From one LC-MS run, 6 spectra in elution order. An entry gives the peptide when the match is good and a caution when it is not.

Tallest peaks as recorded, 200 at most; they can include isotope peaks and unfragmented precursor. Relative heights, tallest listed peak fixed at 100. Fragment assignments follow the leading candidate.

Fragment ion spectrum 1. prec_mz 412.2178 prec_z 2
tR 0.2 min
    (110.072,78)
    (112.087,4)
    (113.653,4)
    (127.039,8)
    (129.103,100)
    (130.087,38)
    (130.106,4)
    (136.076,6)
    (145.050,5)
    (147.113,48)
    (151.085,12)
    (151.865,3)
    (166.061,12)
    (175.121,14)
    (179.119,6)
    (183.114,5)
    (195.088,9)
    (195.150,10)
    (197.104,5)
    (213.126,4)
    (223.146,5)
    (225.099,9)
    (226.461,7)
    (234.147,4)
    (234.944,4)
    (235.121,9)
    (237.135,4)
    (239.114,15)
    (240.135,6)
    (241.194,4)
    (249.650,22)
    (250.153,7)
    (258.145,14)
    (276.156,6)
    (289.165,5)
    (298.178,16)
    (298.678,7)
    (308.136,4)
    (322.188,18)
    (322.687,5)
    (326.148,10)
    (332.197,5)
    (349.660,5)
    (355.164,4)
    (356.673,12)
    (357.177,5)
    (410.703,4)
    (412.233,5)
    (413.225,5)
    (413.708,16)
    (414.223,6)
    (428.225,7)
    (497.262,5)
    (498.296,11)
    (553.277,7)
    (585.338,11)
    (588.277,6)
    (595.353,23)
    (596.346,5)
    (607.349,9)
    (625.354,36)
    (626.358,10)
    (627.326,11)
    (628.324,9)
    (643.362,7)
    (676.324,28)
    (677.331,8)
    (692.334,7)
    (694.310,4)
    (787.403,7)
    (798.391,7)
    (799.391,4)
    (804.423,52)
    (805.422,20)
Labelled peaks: none made
Candidate sequences: unassigned

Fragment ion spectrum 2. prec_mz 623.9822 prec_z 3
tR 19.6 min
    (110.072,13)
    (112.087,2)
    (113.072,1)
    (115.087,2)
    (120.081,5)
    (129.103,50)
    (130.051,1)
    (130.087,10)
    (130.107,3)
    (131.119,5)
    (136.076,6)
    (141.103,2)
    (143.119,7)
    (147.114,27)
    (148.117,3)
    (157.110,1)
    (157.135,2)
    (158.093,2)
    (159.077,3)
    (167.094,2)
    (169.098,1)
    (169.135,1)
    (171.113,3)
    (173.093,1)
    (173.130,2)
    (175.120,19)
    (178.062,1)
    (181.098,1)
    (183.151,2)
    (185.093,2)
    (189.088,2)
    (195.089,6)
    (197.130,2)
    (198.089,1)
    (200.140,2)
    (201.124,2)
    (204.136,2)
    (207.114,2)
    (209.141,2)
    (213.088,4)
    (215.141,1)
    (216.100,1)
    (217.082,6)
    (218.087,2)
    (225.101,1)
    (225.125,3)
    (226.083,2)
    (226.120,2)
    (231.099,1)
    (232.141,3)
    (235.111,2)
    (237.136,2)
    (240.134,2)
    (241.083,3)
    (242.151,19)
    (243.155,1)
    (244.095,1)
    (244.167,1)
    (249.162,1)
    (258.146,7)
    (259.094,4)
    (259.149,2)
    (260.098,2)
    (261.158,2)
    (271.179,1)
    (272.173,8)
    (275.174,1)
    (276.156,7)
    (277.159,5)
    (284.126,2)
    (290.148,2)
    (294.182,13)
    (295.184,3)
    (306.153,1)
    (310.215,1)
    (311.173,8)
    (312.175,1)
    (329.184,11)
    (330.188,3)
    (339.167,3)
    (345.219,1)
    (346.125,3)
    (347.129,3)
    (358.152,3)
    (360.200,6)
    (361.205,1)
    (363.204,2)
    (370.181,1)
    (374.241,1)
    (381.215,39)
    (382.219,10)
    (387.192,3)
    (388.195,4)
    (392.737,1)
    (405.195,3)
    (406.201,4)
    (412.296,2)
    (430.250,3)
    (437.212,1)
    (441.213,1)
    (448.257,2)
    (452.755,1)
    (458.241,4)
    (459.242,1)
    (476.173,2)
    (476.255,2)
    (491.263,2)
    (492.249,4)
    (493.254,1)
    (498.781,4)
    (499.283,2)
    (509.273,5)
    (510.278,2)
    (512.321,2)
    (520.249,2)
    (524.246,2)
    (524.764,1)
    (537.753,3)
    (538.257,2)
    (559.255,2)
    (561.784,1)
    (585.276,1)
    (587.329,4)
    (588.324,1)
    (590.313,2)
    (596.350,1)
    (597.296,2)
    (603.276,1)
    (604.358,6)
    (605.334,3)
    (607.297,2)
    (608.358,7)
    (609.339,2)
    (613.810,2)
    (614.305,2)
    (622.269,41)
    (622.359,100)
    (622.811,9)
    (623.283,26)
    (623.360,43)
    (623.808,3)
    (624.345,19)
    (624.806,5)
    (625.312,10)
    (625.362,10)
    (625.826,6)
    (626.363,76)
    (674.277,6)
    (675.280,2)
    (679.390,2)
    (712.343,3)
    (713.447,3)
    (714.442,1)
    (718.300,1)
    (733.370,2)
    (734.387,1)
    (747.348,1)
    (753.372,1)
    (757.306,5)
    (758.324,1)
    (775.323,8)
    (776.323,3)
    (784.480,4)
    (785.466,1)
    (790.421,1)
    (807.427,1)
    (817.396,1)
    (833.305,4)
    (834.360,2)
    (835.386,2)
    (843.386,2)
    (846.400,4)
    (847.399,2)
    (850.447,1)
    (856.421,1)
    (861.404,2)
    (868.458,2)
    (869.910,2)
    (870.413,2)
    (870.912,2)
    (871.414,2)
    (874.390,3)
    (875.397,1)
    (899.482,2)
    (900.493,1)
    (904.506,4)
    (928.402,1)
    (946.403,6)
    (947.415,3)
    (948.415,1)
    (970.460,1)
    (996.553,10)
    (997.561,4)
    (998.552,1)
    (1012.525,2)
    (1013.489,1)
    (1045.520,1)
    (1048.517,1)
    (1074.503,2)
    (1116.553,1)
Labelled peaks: none made
Candidate sequences: not identified

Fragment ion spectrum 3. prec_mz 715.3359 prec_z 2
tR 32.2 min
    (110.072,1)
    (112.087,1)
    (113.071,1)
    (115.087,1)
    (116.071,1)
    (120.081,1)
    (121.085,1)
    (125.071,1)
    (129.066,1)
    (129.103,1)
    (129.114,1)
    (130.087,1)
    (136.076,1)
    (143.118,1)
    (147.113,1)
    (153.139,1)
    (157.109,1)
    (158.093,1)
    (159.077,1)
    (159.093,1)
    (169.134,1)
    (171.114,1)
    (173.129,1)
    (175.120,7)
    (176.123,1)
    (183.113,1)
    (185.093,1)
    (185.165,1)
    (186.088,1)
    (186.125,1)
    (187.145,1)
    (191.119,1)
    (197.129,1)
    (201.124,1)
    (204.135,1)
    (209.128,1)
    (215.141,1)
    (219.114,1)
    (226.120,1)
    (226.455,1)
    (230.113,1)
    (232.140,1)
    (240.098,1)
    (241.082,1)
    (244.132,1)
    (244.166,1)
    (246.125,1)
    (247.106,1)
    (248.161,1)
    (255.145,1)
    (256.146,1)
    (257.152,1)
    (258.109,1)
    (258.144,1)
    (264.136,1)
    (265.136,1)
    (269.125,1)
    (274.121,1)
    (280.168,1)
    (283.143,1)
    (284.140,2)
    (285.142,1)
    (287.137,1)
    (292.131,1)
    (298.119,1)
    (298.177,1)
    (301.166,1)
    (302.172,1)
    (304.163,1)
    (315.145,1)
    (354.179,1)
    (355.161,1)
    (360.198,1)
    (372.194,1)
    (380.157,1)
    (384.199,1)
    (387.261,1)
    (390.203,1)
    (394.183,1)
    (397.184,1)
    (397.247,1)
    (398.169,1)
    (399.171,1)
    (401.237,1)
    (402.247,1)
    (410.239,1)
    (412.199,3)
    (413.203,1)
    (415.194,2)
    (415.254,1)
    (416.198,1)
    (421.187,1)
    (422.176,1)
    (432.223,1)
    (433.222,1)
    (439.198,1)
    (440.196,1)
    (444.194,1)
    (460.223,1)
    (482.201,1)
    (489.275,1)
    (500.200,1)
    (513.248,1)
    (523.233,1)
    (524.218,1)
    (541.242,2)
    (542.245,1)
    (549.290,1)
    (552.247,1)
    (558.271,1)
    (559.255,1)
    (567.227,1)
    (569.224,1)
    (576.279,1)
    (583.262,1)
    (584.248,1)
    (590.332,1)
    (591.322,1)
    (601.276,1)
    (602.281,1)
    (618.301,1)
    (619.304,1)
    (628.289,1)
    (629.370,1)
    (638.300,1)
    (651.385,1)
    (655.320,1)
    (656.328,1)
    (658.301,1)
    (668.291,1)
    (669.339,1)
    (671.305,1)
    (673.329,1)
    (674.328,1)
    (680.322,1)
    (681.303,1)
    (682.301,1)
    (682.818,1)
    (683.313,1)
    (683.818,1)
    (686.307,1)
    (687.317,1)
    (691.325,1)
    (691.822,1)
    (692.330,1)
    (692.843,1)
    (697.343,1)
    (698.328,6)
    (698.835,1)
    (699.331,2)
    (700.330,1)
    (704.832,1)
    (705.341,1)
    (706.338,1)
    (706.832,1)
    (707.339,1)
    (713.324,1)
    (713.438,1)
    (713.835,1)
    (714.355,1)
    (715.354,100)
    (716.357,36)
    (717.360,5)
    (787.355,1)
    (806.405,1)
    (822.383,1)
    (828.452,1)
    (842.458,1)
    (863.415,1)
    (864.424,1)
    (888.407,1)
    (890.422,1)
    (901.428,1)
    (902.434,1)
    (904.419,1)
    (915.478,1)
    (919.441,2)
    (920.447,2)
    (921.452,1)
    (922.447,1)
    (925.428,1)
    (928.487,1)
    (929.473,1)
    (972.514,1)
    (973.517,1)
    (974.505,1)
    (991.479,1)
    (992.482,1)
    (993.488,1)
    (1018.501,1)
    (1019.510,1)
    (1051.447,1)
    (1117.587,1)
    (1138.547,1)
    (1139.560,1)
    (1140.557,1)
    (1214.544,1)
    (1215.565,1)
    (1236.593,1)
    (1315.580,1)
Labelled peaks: 175.12 y1 +R, 232.14 y2 +G, 402.25 y4 +GL, 489.28 y5 +S, 590.33 y6 +T, 705.34 y7 +D, 806.41 y8 +T, 863.42 y9 +G, 432.22 y9^2, 991.48 y11 +AG, 1138.55 y12 +F, 292.13 b2 +QY, 439.20 b3 +F, 157.11 y1-H2O, 158.09 y1-NH3, 902.43 y10-H2O, 274.12 b2-H2O, 421.19 b3-H2O, 422.18 b3-NH3, 264.14 a2, 706.34 prec-H2O^2, 186.09 int AGG, 258.14 int SGL, 287.14 int AGGT, 112.09 Imm-R-NH3, 120.08 Imm-F, 129.11 Imm-R, 136.08 Imm-Y, 121.09 Imm-F+i, 176.12 y1+i, 265.14 a2+i, 864.42 y9+i, 992.48 y11+i, 993.49 y11+2i, 1139.56 y12+i, 1140.56 y12+2i
Candidate sequences:
1. QYFAGGTDTSGLGR - 0.90
PTMs: none
Monoisotopic mass: 1428.6634 Da
Bonds covered: 10 of 13
Residues whose order the peaks leave open: Q1-Y2, A4-G5, G11-L12

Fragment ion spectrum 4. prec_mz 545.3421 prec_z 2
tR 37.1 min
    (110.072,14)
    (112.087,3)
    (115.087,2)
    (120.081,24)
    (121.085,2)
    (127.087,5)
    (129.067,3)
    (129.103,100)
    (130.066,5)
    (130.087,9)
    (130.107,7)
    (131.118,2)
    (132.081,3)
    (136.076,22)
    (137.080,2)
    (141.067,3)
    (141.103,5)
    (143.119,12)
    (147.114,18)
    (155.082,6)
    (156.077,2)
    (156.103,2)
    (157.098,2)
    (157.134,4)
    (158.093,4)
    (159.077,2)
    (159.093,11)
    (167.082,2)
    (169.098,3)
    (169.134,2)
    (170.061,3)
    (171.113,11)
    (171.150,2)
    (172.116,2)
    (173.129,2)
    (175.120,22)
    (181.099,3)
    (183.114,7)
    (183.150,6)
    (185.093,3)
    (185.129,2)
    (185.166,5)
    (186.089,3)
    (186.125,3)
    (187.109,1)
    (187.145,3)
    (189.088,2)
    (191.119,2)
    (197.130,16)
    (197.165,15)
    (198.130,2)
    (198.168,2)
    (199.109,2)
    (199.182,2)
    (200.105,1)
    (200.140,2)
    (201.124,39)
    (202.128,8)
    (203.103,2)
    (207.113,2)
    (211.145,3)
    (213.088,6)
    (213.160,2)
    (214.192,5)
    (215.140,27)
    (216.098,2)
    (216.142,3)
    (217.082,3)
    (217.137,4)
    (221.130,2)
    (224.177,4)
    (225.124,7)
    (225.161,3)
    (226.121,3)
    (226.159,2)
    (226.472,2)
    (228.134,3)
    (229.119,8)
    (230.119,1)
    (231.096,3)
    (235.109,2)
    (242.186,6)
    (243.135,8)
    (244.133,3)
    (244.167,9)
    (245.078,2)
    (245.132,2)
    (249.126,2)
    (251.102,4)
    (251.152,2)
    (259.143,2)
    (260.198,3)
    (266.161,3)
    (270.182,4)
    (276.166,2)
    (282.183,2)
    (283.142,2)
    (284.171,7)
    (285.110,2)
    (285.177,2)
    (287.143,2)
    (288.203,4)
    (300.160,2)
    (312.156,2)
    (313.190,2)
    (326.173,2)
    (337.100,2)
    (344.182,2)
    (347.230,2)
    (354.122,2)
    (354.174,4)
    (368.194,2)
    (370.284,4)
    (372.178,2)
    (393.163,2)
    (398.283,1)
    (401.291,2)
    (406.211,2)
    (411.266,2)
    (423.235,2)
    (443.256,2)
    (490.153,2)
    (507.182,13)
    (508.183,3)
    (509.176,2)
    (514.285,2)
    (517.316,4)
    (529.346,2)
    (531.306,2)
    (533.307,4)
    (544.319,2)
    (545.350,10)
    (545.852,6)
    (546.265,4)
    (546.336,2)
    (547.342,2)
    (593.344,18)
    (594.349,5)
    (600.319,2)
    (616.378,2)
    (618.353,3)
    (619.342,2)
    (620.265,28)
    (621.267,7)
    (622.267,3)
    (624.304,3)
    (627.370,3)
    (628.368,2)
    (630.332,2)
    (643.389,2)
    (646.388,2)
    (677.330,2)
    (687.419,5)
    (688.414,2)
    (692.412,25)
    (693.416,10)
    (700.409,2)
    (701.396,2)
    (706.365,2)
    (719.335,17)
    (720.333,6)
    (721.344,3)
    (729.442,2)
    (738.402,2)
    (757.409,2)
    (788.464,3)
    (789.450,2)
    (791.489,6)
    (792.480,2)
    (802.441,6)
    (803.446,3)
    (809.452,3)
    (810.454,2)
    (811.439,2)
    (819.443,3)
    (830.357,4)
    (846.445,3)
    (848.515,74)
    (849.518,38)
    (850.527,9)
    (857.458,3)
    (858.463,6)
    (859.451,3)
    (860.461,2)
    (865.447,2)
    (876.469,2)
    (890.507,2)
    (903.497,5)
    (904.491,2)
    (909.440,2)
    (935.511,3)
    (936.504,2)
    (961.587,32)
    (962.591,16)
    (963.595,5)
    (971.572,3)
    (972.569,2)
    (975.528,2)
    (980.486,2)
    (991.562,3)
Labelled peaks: 175.12 y1 +R, 276.17 y2 +T, 423.24 y3 +F, 593.34 y5 +GL, 692.41 y6 +V, 791.49 y7 +V, 848.52 y8 +G, 961.59 y9 +I, 242.19 b2 +KI, 398.28 b4 +GV, 158.09 y1-NH3, 259.14 y2-NH3, 406.21 y3-NH3, 224.18 b2-H2O, 225.16 b2-NH3, 282.18 b3-NH3, 214.19 a2, 370.28 a4, 270.18 int IGV, 313.19 int GVVG, 112.09 Imm-R-NH3, 120.08 Imm-F, 121.09 Imm-F+i, 594.35 y5+i, 693.42 y6+i, 849.52 y8+i, 850.53 y8+2i, 962.59 y9+i, 963.60 y9+2i
Candidate sequences:
1. KIGVVGLFTR - 0.98
PTMs: none
Monoisotopic mass: 1088.6706 Da
Bonds covered: 8 of 9
Residues whose order the peaks leave open: G6-L7

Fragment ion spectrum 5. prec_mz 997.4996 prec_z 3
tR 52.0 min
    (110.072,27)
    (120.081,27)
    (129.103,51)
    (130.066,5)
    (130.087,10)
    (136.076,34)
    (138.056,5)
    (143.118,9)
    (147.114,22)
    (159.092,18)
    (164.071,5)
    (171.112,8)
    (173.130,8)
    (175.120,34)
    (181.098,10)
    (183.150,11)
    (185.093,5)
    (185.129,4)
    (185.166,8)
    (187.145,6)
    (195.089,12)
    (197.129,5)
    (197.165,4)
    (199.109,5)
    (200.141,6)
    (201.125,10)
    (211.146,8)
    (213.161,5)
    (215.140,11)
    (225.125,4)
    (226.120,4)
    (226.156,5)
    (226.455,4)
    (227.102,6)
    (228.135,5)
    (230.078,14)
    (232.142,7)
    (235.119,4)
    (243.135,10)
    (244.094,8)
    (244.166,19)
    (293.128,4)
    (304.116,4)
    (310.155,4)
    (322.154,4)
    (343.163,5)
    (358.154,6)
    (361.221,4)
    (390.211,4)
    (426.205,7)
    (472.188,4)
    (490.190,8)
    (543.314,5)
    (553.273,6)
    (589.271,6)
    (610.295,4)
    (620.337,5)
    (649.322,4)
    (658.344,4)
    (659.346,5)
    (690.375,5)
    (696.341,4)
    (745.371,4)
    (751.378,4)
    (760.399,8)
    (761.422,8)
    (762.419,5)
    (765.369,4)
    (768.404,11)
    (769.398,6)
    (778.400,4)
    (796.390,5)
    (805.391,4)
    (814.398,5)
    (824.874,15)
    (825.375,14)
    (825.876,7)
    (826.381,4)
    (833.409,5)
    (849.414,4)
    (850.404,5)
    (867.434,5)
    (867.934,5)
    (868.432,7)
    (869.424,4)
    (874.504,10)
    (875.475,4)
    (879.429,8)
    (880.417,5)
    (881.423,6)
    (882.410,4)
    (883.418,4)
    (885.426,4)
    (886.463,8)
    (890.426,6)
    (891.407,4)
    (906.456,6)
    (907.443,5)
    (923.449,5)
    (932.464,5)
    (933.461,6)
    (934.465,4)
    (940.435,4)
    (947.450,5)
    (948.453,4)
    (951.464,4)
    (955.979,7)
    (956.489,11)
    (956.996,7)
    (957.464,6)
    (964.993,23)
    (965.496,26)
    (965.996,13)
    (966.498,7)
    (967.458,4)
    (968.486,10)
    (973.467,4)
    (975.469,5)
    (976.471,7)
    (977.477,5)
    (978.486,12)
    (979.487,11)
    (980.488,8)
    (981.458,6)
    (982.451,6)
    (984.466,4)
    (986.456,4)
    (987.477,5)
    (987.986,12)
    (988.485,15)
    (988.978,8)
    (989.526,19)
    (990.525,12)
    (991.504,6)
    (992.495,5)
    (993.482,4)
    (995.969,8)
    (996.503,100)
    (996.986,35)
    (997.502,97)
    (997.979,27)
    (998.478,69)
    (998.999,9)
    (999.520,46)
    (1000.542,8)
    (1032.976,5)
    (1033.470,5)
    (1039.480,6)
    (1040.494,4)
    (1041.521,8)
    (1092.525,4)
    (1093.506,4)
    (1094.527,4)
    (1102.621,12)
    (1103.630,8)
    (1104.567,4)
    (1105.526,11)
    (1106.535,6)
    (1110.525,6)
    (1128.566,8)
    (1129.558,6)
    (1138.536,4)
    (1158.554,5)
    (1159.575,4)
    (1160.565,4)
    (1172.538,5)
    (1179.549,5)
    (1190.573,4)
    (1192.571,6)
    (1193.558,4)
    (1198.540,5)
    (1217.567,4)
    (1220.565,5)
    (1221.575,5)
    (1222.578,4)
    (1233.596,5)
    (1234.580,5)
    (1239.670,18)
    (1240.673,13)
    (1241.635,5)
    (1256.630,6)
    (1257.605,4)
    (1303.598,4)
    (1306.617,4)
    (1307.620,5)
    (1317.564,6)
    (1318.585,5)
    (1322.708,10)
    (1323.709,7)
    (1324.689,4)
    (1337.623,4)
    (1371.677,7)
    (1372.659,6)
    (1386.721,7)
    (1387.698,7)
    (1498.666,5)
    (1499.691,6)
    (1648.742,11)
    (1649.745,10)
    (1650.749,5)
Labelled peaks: 147.11 y1 +K, 244.17 y2 +P, 543.31 y5 +GEL, 658.34 y6 +D, 886.46 y8 +DI, 999.52 y9 +L, 1128.57 y10 +E, 1256.63 y11 +Q, 1371.68 y12 +D, 879.43 y16^2, 243.14 b2 +LE, 778.40 b7, 1110.53 b20^2, 129.10 y1-H2O, 130.09 y1-NH3, 226.16 y2-H2O, 868.43 y8-H2O, 869.42 y8-NH3, 225.13 b2-H2O, 760.40 b7-H2O, 745.37 b14-NH3^2, 923.45 b17-NH3^2, 987.48 b18-H2O^2, 987.99 b18-NH3^2, 1158.55 b21-NH3^2, 215.14 a2, 991.50 prec-H2O^3, 997.50 prec^3, 322.15 int PHS, 110.07 Imm-H, 988.49 b18-NH3^2+i
Candidate sequences:
1. LETPHSLKPTEDASLDQELDIDGELPK - 0.90
PTMs: none
Monoisotopic mass: 2989.4768 Da
Bonds covered: 13 of 26
Residues whose order the peaks leave open: L1-E2, T3-L7, K8-E11, D12-L15, G23-L25

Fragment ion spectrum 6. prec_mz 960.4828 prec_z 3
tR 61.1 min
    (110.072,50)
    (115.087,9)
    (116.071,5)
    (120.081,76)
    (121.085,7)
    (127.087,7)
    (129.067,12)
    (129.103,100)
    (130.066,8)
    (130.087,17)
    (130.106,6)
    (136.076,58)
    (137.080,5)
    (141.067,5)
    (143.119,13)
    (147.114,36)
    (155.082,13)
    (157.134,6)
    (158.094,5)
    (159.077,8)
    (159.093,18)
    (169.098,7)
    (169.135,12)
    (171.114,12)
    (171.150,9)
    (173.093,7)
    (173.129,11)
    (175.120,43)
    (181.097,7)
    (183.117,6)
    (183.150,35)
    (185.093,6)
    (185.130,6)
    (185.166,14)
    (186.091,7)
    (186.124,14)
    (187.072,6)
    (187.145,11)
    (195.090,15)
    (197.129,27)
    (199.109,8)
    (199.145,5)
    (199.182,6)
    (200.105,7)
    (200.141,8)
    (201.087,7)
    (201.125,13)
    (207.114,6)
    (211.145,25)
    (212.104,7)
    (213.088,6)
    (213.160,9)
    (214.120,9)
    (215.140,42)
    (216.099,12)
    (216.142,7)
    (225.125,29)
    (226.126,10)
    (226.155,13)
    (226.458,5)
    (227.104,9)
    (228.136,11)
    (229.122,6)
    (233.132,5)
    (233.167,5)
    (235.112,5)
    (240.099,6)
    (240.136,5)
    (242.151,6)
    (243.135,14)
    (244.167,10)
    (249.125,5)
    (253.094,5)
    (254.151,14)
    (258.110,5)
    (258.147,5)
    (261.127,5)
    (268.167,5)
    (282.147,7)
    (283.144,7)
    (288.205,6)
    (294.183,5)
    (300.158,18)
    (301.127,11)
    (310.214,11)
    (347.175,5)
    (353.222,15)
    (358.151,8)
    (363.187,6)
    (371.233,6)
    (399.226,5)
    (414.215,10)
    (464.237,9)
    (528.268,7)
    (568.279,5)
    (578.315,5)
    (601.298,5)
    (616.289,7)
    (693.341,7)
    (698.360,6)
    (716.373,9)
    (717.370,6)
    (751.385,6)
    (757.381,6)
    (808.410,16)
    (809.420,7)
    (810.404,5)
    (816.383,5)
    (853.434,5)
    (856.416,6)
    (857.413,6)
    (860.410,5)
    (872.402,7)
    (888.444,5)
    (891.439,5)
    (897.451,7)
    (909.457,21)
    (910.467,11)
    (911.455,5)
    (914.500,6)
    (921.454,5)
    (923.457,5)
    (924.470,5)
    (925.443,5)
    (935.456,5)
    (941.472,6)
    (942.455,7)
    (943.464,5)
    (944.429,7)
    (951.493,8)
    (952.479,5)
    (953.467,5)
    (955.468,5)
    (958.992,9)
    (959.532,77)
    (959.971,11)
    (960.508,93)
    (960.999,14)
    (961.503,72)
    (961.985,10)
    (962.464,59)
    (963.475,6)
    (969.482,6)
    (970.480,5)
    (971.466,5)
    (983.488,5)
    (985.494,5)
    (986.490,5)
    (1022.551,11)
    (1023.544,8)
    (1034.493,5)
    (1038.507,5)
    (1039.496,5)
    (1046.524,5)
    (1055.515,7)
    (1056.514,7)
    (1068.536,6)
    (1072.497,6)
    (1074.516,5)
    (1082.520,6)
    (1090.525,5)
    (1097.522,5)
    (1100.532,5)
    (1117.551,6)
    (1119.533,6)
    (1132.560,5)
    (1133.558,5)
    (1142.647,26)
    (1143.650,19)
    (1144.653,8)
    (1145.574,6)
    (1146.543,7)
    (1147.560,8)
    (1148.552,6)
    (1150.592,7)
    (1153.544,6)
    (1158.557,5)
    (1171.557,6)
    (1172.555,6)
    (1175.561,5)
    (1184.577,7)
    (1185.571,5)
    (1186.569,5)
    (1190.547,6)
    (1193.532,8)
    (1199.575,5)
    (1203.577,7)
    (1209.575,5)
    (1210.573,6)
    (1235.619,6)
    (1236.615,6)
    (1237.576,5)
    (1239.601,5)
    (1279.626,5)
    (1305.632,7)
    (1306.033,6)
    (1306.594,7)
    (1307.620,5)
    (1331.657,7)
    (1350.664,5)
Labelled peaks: 147.11 y1 +K, 363.19 y3 +SE, 464.24 y4 +T, 751.39 y7 +SSI, 808.41 y8 +G, 909.46 y9 +T, 1022.55 y10 +L, 1150.59 y11 +Q, 1350.66 y13 +AE, 983.49 y18^2, 199.15 b2 +VV, 914.50 b9, 129.10 y1-H2O, 130.09 y1-NH3, 258.15 y2-H2O, 130.07 y2-NH3^2, 173.09 y3-H2O^2, 891.44 y9-H2O, 171.15 a2, 120.08 Imm-F, 121.09 Imm-F+i, 130.11 y1-H2O+i, 809.42 y8+i, 910.47 y9+i
Candidate sequences:
1. VVPVASM[Oxidation]LTPNQFEAEQLTGSSITSEK - 0.85
2. none of these - 0.15
PTMs: oxidation on M7
Monoisotopic mass: 2878.4270 Da
Bonds covered: 11 of 26
Residues whose order the peaks leave open: P3-T9, P10-E14, A15-E16, S21-I23, S25-E26

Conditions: The enzyme used for digestion was trypsin. Acquired with HCD fragmentation.